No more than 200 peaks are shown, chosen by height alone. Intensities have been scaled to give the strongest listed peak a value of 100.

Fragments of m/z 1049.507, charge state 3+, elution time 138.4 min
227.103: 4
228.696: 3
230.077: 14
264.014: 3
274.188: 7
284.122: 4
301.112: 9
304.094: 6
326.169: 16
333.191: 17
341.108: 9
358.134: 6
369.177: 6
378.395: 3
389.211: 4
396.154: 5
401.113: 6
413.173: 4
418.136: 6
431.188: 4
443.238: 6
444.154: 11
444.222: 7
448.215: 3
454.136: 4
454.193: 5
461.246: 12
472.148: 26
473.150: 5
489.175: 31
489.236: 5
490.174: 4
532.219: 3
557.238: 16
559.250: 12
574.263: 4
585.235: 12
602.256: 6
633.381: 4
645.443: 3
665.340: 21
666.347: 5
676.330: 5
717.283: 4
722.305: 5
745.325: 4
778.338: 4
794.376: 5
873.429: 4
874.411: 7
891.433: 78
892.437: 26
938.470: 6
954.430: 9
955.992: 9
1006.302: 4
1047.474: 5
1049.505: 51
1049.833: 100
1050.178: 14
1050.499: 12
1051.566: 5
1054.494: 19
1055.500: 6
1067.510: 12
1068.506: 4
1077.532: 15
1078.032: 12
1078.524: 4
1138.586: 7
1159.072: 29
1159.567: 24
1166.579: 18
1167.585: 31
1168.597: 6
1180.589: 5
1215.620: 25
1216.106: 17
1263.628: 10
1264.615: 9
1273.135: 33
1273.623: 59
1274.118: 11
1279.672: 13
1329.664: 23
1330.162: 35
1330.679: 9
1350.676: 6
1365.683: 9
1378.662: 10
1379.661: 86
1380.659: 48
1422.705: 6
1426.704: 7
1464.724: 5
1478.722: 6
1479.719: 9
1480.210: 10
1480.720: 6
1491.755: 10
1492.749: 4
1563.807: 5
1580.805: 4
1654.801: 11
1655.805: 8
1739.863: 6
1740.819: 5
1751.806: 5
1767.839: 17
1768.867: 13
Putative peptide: GMDNAIDLYNEYRIVPDLYPEGFQWK
Probability correct: 99%
Could also be: -
Modifications: none; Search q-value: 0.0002; Measured neutral mass: 3145.499 Da; Order taken from the database: G1-M2, N10-E11, Y12-R13, P16-D17, G22-F23, W25-K26
Fragment matches: 333.191 [y2+], 461.246 [y3+], 665.340 [y5+], 794.376 [y6+], 891.433 [y7+], 1054.494 [y8+], 1167.585 [y9+], 1379.661 [y11+], 1478.722 [y12+], 955.992 [y15++], 1077.532 [y17++], 1159.072 [y18++], 1215.620 [y19++], 1273.135 [y20++], 1329.664 [y21++], 1479.719 [y24++], 304.094 [b3+], 418.136 [b4+], 489.175 [b5+], 602.256 [b6+], 717.283 [b7+], 778.338 [b13++], 1767.839 [b15+], 443.238 [y3-H2O+], 444.222 [y3-NH3+], 873.429 [y7-H2O+], 874.411 [y7-NH3+], 1264.615 [y10-H2O+], 401.113 [b4-NH3+], 472.148 [b5-NH3+], 585.235 [b6-NH3+], 574.263 [a6+], 1049.505 [prec+++], 227.103 [internal-PE], 230.077 [internal-DN], 284.122 [internal-PEG], 301.112 [internal-DNA], 326.169 [internal-PDL], 431.188 [internal-PEGF], 489.236 [internal-PDLY], 559.250 [internal-PEGFQ], 745.325 [internal-PEGFQW], 473.150 [b5-NH3+ isotope], 490.174 [b5+ isotope], 666.347 [y5+ isotope], 892.437 [y7+ isotope], 1049.833 [prec+++ isotope], 1055.500 [y8+ isotope], 1078.032 [y17++ isotope], 1078.524 [y17++ 2nd isotope], 1159.567 [y18++ isotope], 1168.597 [y9+ isotope], 1330.162 [y21++ isotope], 1380.659 [y11+ isotope], 1480.210 [y24++ isotope], 1480.720 [y24++ 2nd isotope]

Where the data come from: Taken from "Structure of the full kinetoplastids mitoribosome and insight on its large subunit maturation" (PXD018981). The study's record names Leishmania tarentolae and Trypanosoma cruzi cruzi. The proteins were cleaved with trypsin. MS used: Q Exactive.